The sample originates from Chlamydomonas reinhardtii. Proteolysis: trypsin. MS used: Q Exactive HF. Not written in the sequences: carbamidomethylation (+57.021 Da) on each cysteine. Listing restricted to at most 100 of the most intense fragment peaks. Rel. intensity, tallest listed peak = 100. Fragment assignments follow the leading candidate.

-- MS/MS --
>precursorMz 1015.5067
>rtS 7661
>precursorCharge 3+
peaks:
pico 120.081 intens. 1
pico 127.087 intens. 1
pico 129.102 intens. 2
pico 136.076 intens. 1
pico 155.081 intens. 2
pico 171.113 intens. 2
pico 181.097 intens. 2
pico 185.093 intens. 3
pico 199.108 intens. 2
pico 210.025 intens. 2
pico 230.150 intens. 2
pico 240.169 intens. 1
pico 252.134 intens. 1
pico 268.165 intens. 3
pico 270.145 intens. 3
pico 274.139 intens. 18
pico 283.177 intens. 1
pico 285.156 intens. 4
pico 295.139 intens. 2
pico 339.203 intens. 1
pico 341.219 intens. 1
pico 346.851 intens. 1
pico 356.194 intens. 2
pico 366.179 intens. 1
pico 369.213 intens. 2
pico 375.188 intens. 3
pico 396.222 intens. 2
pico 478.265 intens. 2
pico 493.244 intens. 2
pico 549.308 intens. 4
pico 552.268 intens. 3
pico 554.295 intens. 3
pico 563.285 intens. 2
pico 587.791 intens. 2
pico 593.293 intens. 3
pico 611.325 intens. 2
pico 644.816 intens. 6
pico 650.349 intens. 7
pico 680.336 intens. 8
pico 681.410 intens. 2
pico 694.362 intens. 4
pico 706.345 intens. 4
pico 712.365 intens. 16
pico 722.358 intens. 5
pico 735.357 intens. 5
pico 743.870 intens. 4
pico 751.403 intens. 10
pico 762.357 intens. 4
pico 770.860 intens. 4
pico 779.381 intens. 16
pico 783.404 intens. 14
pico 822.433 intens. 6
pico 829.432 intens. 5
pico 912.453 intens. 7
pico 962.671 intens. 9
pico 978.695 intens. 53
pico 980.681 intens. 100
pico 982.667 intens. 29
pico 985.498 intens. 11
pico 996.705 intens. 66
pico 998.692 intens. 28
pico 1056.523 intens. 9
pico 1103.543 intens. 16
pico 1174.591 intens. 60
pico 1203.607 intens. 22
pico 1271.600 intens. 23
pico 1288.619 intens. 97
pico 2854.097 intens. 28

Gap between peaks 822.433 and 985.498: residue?
A gap of 163.065 fits tyrosine (Y), residue mass 163.063.

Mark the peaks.
120.081 (immonium F), 127.087 (a2), 136.076 (immonium Y), 155.081 (b2), 171.113 (int AV), 181.097 (int PT-H2O), 185.093 (int PS), 199.108 (int PT), 230.150 (int TK), 240.169 (a3), 252.134 (int PTA-H2O), 268.165 (b3), 270.145 (int PTA), 274.139 (y3), 285.156 (int AVN), 339.203 (int PIQ), 356.194 (int IQN), 369.213 (int PTAV), 375.188 (y4), 396.222 (b4), 478.265 (int TKFT), 493.244 (y9++), 552.268 (b10++), 554.295 (int PTAVNA), 587.791 (b11++), 593.293 (y11-H2O++), 644.816 (b12++), 650.349 (y6), 735.357 (b14-NH3++), 743.870 (b14++), 751.403 (y7), 770.860 (b15-NH3++), 779.381 (b15++), 822.433 (y8), 912.453 (b18-H2O++), 985.498 (y9), 1056.523 (y10), 1103.543 (b10), 1174.591 (b11), 1203.607 (y11), 1271.600 (b12-NH3), 1288.619 (b12)

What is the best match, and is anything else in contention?
1. GPIQNLDDHLANPTAVNAFAYATKFTPSA	99%

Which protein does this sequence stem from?
Chlorophyll a-b binding protein, chloroplastic (cabII-2, Q9AXF6), residues 221 to 249; number of other genes with the same peptide: 1.

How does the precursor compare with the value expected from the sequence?
m/z calculated: 1015.5086. Resulting error: -1.9 ppm.

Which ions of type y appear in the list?
y3, y4, y6, y7, y8, y9, y10 and y11.

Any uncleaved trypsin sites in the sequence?
1: after K24.